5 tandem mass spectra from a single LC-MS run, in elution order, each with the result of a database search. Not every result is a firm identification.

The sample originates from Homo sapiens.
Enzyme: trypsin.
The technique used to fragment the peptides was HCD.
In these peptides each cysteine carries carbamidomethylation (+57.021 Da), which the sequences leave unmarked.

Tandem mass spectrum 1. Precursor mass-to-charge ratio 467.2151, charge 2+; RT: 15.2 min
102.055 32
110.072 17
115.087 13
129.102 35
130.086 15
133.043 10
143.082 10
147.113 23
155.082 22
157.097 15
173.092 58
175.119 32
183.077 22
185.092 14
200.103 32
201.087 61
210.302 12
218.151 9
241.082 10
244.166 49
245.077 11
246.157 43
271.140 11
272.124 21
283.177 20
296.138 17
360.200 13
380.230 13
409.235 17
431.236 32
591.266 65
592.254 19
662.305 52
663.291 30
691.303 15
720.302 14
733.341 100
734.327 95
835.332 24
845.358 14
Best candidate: AQ(+0.98)AACANAR
Reliability: very high, 98%
Modifications: deamidation on Q2
Chemical formula: C35H60N14O14S
Calculated monoisotopic mass: 932.4134 Da
Precursor error: +2.4 ppm
Measured neutral mass: 932.416 Da
Peaks accounted for: internal AA-CO (115.087), immonium C(cam) (133.043), internal AA (143.082), a2 (173.092), y1 (175.119), b2-H2O (183.077), b2 (201.087), y2 (246.157), b3 (272.124), y5++ (296.138), y3 (360.200), y4 (431.236), y5 (591.266), y6 (662.305), y7 (733.341), y8-NH3 (845.358)

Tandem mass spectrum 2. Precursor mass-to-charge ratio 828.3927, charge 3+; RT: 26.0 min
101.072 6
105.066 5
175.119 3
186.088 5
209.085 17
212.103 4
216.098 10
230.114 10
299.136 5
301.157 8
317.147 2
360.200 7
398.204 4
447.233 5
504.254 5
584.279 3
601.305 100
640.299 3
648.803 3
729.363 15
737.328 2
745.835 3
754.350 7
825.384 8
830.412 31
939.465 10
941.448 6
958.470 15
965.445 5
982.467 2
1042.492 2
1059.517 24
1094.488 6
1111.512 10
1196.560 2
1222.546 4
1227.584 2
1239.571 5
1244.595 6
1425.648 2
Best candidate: SQTVSHGGAR(+0.98)EQGQTQTQPGSGQR
Reliability: very high, 99%
Modifications: citrullination on R10
Chemical formula: C97H159N37O40
Calculated monoisotopic mass: 2482.1545 Da
Precursor error: +0.7 ppm
Measured neutral mass: 2482.156 Da
Peaks accounted for: immonium Q (101.072), y1 (175.119), internal QG (186.088), internal QT-H2O (212.103), b2 (216.098), internal QT (230.114), b3-H2O (299.136), y6++ (301.157), b3 (317.147), y3 (360.200), b4-H2O (398.204), y4 (447.233), y5 (504.254), y6-NH3 (584.279), y6 (601.305), b6 (640.299), b13++ (648.803), y7 (729.363), b8-NH3 (737.328), b8 (754.350), b9 (825.384), y8 (830.412), y9-NH3 (941.448), y9 (958.470), b10-NH3 (965.445), b10 (982.467), y10-NH3 (1042.492), y10 (1059.517), b11-NH3 (1094.488), b11 (1111.512), b12-NH3 (1222.546), y12-NH3 (1227.584), b12 (1239.571), y12 (1244.595)

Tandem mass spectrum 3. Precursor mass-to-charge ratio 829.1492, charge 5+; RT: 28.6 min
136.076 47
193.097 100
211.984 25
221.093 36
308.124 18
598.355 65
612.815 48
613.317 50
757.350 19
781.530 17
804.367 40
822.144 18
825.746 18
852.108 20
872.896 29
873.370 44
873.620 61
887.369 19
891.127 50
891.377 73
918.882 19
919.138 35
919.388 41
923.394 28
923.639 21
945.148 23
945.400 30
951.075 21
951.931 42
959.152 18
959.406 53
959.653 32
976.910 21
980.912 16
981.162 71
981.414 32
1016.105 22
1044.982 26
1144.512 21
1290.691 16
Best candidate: GYSGSQASDNEGHSEDSDTQSVSAHGQAGSHQQSHQESAR with an M+1 precursor
Reliability: very low, 30%
Could also be: GYSGSQASDN(+0.98)EGHSEDSDTQSVSAHGQAGSHQQSHQESAR (very low, 10%); GYSGSQ(+0.98)ASDNEGHSEDSDTQSVSAHGQAGSHQQSHQESAR (very low, 10%); GYSGSQASDNEGHSEDSDTQ(+0.98)SVSAHGQAGSHQQSHQESAR (very low, 10%); other (low, 40%)
Measured neutral mass: 4140.710 Da (M+1 peak)
Peaks accounted for (first sequence): immonium Y (136.076), a2 (193.097), b2 (221.093), b3 (308.124), y15++ (804.367), y16++ (872.896), y27+++ (951.075), y18++ (951.931), y20++ (1044.982)

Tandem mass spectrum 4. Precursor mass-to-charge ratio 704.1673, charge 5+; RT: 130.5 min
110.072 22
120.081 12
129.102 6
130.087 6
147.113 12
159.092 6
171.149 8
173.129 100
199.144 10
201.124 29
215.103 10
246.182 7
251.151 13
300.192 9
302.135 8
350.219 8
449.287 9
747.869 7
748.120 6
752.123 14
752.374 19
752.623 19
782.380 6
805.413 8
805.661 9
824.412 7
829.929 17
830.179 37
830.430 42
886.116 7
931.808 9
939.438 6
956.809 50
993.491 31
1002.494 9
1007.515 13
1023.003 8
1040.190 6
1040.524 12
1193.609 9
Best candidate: SIVVIHPDTGRELSPEEAHRAGLIDWNMFVK
Reliability: high, 90%
Modifications: none
Chemical formula: C157H246N44O46S
Calculated monoisotopic mass: 3515.7984 Da
Precursor error: +0.5 ppm
Measured neutral mass: 3515.800 Da
Peaks accounted for: immonium H (110.072), immonium F (120.081), y1-H2O (129.102), y1-NH3 (130.087), y1 (147.113), immonium W (159.092), internal VV-CO (171.149), a2 (173.129), internal VV (199.144), b2 (201.124), y2 (246.182), internal IH (251.151), b3 (300.192), internal VIH (350.219), internal VVIH (449.287), y6 (824.412), y23+++ (886.116), y7 (939.438), y25+++ (956.809), y26+++ (1002.494), y27+++ (1040.190), y27+++ M+1 (1040.524)

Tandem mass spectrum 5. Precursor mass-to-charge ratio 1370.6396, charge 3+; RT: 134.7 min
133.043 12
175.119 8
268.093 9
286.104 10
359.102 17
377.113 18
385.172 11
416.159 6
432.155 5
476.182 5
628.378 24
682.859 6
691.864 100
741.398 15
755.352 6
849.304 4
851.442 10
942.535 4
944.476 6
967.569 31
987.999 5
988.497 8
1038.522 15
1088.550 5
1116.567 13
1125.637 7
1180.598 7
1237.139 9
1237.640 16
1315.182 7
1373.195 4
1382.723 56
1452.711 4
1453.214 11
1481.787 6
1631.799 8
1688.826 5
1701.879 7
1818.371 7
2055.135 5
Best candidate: DTCVGDSGGPLM(+15.99)CDGVLQGVTSWGYVPCGTPNKPSVAVR
Reliability: high, 90%
Modifications: oxidation on M12
Chemical formula: C173H273N49O59S4
Calculated monoisotopic mass: 4108.8751 Da
Precursor error: +5.3 ppm
Measured neutral mass: 4108.897 Da
Peaks accounted for: immonium C(cam) (133.043), y1 (175.119), b3-H2O (359.102), b3 (377.113), internal PCGT (416.159), internal CVGD (432.155), b4 (476.182), y6 (628.378), y13-H2O++ (682.859), y13++ (691.864), y14++ (741.398), b9 (849.304), y16++ (851.442), y17++ (944.476), y9 (967.569), y18++ (987.999), y18++ M+1 (988.497), y19++ (1038.522), y21++ (1116.567), y11 (1125.637), y22++ (1180.598), y23++ (1237.139), y23++ M+1 (1237.640), y25++ (1315.182), y13 (1382.723), y27++ (1452.711), y27++ M+1 (1453.214), y14 (1481.787), y16 (1701.879)